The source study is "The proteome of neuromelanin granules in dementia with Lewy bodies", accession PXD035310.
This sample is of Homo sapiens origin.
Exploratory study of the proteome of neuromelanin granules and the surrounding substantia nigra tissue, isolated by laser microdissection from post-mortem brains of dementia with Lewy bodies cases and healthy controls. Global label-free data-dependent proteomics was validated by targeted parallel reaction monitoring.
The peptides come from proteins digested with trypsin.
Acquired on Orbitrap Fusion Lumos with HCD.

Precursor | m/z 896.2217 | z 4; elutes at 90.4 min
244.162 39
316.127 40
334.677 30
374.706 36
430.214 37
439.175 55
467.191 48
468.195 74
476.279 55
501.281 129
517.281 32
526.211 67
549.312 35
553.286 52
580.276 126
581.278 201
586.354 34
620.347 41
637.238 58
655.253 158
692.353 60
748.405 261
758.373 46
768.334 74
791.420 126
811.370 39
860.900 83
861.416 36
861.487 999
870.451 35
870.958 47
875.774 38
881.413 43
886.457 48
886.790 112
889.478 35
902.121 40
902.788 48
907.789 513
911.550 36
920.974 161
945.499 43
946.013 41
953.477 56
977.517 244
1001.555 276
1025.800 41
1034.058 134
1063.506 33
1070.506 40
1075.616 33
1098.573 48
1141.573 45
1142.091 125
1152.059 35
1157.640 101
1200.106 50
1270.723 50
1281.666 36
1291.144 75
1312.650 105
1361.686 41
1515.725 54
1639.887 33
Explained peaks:
374.706: b6 2+
439.175: internal PPED
476.279: y4
501.281: y9 2+
526.211: internal PPEDS
549.312: b4
620.347: b5
655.253: internal PPEDSE
692.353: y6
748.405: b6
758.373: b13 2+
791.420: y7
861.487: b7
870.451: y16 2+
870.958: y16 2+ isotope
907.789: y25 3+
920.974: y17 2+
977.517: y18 2+
1001.555: y9
1034.058: y19 2+
1098.573: y20 2+
1142.091: y21 2+
1157.640: y11
1270.723: y12
1291.144: b23 2+
1312.650: y24 2+
1515.725: b13
Possible identities:
- [Carbamidomethyl]-LIQHAQIPPEDSEIITNM[Oxidation]AHLGVPIVTDSTLR: 0.50
- LIQH[Carbamidomethyl]AQIPPEDSEIITNM[Oxidation]AHLGVPIVTDSTLR: 0.15
Measured neutral mass: 3580.858 Da